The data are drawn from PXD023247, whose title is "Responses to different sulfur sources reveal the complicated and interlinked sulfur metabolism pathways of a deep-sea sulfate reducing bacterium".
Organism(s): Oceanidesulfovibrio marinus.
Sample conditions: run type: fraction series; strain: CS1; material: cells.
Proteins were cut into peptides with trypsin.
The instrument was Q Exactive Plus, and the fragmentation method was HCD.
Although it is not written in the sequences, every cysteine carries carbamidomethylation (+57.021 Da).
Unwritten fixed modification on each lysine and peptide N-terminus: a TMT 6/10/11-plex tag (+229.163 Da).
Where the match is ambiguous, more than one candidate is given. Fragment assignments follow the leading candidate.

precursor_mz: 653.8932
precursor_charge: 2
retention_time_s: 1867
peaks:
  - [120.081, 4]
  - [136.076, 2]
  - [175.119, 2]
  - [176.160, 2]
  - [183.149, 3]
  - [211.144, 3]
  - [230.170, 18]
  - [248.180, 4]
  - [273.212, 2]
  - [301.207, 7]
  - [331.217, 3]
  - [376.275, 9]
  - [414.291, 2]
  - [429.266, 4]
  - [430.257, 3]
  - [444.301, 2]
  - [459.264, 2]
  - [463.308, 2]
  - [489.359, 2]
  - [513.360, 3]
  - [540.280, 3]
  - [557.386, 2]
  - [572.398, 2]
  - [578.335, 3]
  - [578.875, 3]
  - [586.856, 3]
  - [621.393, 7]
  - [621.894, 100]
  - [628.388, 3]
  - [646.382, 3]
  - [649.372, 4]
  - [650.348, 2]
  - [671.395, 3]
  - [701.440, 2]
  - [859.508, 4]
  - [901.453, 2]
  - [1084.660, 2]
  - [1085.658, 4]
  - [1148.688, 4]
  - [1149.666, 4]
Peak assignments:
230.170  cleaved tag
273.212  a1
301.207  b1
376.275  y1
429.266  b2
489.359  y2
572.398  y3-64
621.894  prec-64^2
671.395  b4
701.440  y4-64
Candidate sequences:
#1 AQLEM[Oxidation]LK (90%)
Error: -1.0 ppm; Explained intensity: 63%; Bonds covered: 5 of 6; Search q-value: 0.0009; From protein: ATP synthase subunit delta (atpH, A0ABX6NIG0); Location: 170-176; Protein's organism: Oceanidesulfovibrio marinus; Observed mass: 1305.772 Da